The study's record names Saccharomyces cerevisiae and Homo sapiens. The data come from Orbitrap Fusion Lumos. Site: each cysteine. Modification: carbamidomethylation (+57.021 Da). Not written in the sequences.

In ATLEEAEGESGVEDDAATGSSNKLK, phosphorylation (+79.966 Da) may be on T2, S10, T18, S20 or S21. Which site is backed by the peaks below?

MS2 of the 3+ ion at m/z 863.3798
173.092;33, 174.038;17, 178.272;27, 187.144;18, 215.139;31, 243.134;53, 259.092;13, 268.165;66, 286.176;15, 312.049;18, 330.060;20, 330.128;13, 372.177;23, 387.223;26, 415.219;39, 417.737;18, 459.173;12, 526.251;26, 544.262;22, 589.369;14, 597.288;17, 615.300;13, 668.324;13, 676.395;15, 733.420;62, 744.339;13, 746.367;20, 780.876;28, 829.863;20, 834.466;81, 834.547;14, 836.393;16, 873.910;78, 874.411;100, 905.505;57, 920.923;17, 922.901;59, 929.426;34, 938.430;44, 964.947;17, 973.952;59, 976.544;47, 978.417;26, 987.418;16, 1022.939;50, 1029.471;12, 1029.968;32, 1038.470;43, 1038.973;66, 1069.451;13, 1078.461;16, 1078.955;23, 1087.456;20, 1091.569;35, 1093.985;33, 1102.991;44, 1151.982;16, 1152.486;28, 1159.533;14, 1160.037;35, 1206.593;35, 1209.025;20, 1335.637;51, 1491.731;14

The modification must be on S10, not on T2, to fit b4 at 415.219, y18^2 at 922.901 and y20^2 at 1022.939. Localization to S10 is in line with y8 at 834.466, y9 at 905.505 and y13 at 1335.637; localization to T18 is not. Take y7 at 733.420, y8 at 834.466 and y9 at 905.505: this evidence fits S10 and not S20. The residue carrying it is S10: ATLEEAEGES(ph)GVEDDAATGSSNKLK.

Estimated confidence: 0.99
Identified fragments: 589.369 -> y5; 676.395 -> y6; 733.420 -> y7; 834.466 -> y8; 417.737 -> y8^2; 905.505 -> y9; 976.544 -> y10; 1091.569 -> y11; 1206.593 -> y12; 1335.637 -> y13; 668.324 -> y13^2; 1491.731 -> y15; 746.367 -> y15^2; 829.863 -> y16^2; 922.901 -> y18^2; 987.418 -> y19^2; 1022.939 -> y20^2; 1087.456 -> y21^2; 1151.982 -> y22^2; 173.092 -> b2; 286.176 -> b3; 415.219 -> b4; 544.262 -> b5; 615.300 -> b6; 744.339 -> b7; 780.876 -> y16-H3PO4^2; 873.910 -> y18-H3PO4^2; 938.430 -> y19-H3PO4^2; 978.417 -> y19-H2O^2; 973.952 -> y20-H3PO4^2; 1038.470 -> y21-H3PO4^2; 1078.461 -> y21-H2O^2; 1078.955 -> y21-NH3^2; 1102.991 -> y22-H3PO4^2; 1159.533 -> y23-H3PO4^2; 268.165 -> b3-H2O; 526.251 -> b5-H2O; 597.288 -> b6-H2O; 387.223 -> a4; 187.144 -> int TL-CO; 215.139 -> int TL; 243.134 -> int LE; 259.092 -> int EE; 330.128 -> int EEA; 372.177 -> int LEE; 459.173 -> int EEAE; 874.411 -> y18-H3PO4^2 iso1; 1038.973 -> y21-H3PO4^2 iso1; 1152.486 -> y22^2 iso1; 1160.037 -> y23-H3PO4^2 iso1